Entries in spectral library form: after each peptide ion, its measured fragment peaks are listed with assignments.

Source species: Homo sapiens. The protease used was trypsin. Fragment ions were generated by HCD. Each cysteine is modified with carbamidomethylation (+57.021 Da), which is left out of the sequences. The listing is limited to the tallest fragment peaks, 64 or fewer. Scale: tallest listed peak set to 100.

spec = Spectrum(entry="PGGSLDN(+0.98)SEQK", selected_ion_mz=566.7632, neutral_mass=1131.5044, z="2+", mz_values=[101.072,102.056,110.073,115.087,127.087,129.067,129.103,130.087,133.044,134.028,147.114,155.083,157.061,175.120,202.085,212.103,215.141,215.162,240.136,243.135,257.162,258.147,271.143,275.173,281.128,299.137,308.129,309.133,361.187,384.228,393.203,394.209,404.153,428.669,491.248,506.719,527.250,528.246,545.257,549.732,557.761,581.271,606.278,642.275,677.309,695.311,721.306,771.381,819.344,820.309,828.347,835.391,838.324,856.329,874.341,875.366,921.418,957.166,978.445,980.462,985.381,1018.449,1035.463,1037.459], intensity_values=[6,16,12,6,15,5,34,13,4,4,30,40,5,27,4,21,100,4,5,57,11,20,4,15,5,19,5,6,6,7,6,13,6,12,22,4,6,4,6,7,38,7,20,14,5,27,21,4,4,7,6,6,19,73,30,5,6,4,21,4,6,6,51,5], label=["imm(Q)","imm(E)","","","a2","","y1-H2O","y1-NH3","","","y1","b2","","","GGS internal","b3","","","","","y2-H2O","y2-NH3","a4","y2","b4-H2O","b4","","","","","","b5-H2O","","","y4","","b6","","","","precursor-H2O²⁺","","y5","b7","","","y6","","","","","","","","","","y8","","y9","","","y10-NH3","y10",""])
Confidence: 99%

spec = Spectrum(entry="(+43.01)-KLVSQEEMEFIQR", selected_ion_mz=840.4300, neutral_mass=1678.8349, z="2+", mz_values=[120.081,129.102,130.086,136.075,136.199,143.118,147.112,155.081,171.113,173.128,175.119,181.061,183.150,185.128,197.128,197.166,198.087,209.103,212.102,214.155,216.098,224.176,242.150,250.155,258.109,267.182,283.141,285.193,286.146,303.178,308.171,310.176,339.240,341.257,384.262,385.216,563.332,692.379,703.358,730.413,823.411,832.405,952.471,1078.542,1081.500,1209.566,1251.628,1296.593,1298.579,1395.649,1397.678,1508.736,1709.821], intensity_values=[24,85,5,29,5,44,11,10,10,13,39,6,8,6,6,11,6,7,10,22,6,11,13,6,7,13,9,10,6,12,7,9,36,6,11,6,25,10,9,6,24,10,29,7,25,12,8,100,14,28,8,13,7], label=["imm(F)","","","","","","","","","","y1","","","","","","SQ-H2O internal","","","IQ-CO internal","SQ internal","","IQ internal","","QE internal","b2-H2O","","b2","y2-NH3","y2","","","","","b3","","y4","y5","","","y6","","y7","","y8","y9","","y10","","y11","","y12",""])
Confidence: 90%

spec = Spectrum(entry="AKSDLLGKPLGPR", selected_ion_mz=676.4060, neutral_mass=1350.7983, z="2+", mz_values=[101.071,102.055,110.072,112.076,115.087,120.081,129.102,129.112,130.087,131.082,136.076,143.118,147.113,155.118,157.060,158.092,159.113,171.113,175.119,183.113,186.123,198.124,200.140,201.124,212.103,212.140,223.109,226.153,240.134,242.150,244.128,244.167,255.143,269.160,274.187,312.164,316.152,329.193,359.103,419.269,429.231,444.245,472.244,487.285,515.283,522.303,539.330,567.826,576.837,628.369,640.883,643.822,667.421,724.446,734.378,810.400,811.392,835.430,837.531,950.612,1063.446,1065.640,1078.550,1152.674], intensity_values=[3,4,14,2,3,8,100,4,2,2,30,3,9,2,2,3,3,2,16,7,3,2,14,2,3,2,3,2,2,2,3,2,2,2,15,2,12,3,2,2,3,3,2,2,3,3,41,2,9,3,3,2,7,62,2,2,2,2,31,15,3,8,2,28], label=["","","","","","","","imm(R)","","","","LG-CO internal","","","","y1-NH3","","LG internal","y1","b2-NH3","GK internal","","b2","","","","","KP internal","","","","","y2-NH3","b3-H2O","","y3-NH3","SDL internal","y3","","y8²⁺","SDLL internal","KSDL internal","","a5","b5","y5-NH3","y5","","y11²⁺","b6","y12²⁺","","y6","y7","","","","","y8","y9","","y10","","y11"])
Confidence: 99%